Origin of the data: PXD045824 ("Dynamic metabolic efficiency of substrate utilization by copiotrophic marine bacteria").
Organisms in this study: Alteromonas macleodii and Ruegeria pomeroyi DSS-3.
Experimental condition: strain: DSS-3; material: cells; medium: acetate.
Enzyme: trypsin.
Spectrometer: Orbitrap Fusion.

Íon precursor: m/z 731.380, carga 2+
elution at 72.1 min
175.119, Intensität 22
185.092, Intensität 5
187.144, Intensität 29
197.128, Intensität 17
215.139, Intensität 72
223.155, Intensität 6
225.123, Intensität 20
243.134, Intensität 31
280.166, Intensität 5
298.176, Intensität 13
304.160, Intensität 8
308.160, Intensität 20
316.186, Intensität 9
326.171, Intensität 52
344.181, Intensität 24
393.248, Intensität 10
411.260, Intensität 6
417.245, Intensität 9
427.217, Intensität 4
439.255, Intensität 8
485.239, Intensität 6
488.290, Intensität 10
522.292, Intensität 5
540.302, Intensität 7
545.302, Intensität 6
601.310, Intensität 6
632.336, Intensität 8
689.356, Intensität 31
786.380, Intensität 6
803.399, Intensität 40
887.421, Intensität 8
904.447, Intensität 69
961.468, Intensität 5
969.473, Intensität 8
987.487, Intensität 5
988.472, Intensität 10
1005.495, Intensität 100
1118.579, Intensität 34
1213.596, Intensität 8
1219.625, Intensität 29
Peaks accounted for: 175.119 [y1]; 215.139 [a2]; 225.123 [b2-H2O]; 243.134 [b2]; 304.160 [y2]; 316.186 [a3]; 326.171 [b3-H2O]; 344.181 [b3]; 417.245 [y3]; 439.255 [b4-H2O]; 540.302 [b5-H2O]; 545.302 [y4]; 601.310 [y11-H2O++]; 632.336 [y5]; 689.356 [y6]; 786.380 [y7-NH3]; 803.399 [y7]; 887.421 [y8-NH3]; 904.447 [y8]; 987.487 [y9-H2O]; 988.472 [y9-NH3]; 1005.495 [y9]; 1118.579 [y10]; 1219.625 [y11]
Hits: {"ELTLTTNGSQLER": "99%"}
Mods: none | Chemical formula: C60H104N18O24 | Theoretical neutral mass: 1460.7471 Da | Taxon: Ruegeria pomeroyi